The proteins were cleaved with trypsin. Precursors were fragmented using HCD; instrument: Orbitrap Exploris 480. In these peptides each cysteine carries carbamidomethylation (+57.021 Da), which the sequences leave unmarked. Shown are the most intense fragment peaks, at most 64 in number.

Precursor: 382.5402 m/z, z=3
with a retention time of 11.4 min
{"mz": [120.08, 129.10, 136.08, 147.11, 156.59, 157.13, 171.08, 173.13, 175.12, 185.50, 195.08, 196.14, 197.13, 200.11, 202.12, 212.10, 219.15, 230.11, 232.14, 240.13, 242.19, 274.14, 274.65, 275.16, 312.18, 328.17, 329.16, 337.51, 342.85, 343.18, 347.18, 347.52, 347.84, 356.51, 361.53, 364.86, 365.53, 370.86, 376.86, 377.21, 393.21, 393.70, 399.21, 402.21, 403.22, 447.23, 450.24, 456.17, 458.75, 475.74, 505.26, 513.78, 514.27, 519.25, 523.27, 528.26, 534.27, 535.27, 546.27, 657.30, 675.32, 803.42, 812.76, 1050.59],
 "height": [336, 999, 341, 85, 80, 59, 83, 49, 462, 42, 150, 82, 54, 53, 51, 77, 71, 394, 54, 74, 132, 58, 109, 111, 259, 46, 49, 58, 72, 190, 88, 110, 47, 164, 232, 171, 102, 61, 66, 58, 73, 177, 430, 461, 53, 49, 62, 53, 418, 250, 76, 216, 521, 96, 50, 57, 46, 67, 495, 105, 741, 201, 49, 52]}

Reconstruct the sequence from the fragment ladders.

Precursor record: m/z 382.5402 | charge 3+ | neutral mass 1144.599 Da.

Take water plus a proton (19.018) as the start and read the y series from the C-terminus:
y1 175.12: +156.10 = R
y2 312.18: +137.06 = H
y3 399.21: +87.03 = S
y4 546.27: +147.06 = F
y5 675.32: +129.05 = E
y6 803.42: +128.10 = K
Delta (MH+ - last y): 342.19 = a gap that fits R + W (order open)

Reading, N- to C-terminus: (342.19 Da)KEFSHR (unresolved stretches are given as masses).

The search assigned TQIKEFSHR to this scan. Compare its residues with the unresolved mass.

- TQI: calculated 342.190, observed 342.19
Its calculated mass is 1144.599 Da, and the precursor gives 1144.599.

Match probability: 0.99
Fragment assignments: 120.08 imm F, 156.59 y2^2+, 175.12 y1, 200.11 y3^2+, 202.12 a2, 212.10 b2-H2O, 230.11 b2, 242.19 int(IK), 312.18 y2, 329.16 y5-H2O^2+, 376.86 p-NH3^3+, 393.21 y6-H2O^2+, 393.70 y6-NH3^2+, 399.21 y3, 402.21 y6^2+, 450.24 y7-NH3^2+, 458.75 y7^2+, 513.78 y8-H2O^2+, 514.27 y8-NH3^2+, 528.26 y4-H2O, 546.27 y4, 657.30 y5-H2O, 675.32 y5, 803.42 y6